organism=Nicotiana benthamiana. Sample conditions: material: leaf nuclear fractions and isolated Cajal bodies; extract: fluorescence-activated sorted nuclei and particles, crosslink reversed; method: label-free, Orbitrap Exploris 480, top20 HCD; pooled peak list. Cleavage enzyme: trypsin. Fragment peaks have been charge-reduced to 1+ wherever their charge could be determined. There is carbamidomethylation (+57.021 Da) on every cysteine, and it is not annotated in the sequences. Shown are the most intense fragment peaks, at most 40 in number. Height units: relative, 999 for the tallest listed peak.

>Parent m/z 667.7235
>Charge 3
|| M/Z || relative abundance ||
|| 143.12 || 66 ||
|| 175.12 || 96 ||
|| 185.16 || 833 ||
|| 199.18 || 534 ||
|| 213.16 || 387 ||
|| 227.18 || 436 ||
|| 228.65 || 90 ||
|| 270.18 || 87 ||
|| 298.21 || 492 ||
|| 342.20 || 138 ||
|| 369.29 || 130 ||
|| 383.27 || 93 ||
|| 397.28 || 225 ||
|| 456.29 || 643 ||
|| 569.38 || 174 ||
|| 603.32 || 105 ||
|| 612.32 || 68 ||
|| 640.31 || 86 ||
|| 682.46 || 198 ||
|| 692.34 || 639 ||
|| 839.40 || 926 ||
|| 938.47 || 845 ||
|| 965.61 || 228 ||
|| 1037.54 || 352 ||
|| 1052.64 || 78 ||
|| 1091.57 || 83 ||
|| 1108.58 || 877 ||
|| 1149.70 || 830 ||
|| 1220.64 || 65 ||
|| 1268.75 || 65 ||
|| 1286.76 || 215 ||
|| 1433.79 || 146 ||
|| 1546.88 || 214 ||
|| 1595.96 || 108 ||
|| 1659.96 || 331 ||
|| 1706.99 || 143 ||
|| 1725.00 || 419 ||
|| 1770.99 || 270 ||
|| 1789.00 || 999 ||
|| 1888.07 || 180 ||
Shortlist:
#1 LVELLM[Oxidation]HPSPSVLIPALR - 99%
Mods: oxidation on M6
Formula: C92H157N23O24S
Calculated mass: 2000.1493 Da
Precursor error: -0.3 ppm
Share of listed intensity explained: 60%
Bonds covered: 14 of 17
Observed mass: 2000.149 Da
Residues whose order the peaks leave open: P10-S11, P15-L17
Matched peaks: 1789.00 y16, 185.16 a2, 1149.70 y11, 456.29 y4, 199.18 internal-LL-CO, 227.18 internal-LL, 1725.00 y16-CH4SO, 213.16 b2, 1659.96 y15, 1770.99 y16-H2O, 965.61 y9, 1286.76 y12, 1546.88 y14, 682.46 y6, 1888.07 y17, 569.38 y5, 1433.79 y13, 342.20 b3, 1595.96 y15-CH4SO, 175.12 y1, 228.65 y4 2+, 1052.64 y10, 1268.75 y12-H2O, 1220.64 b11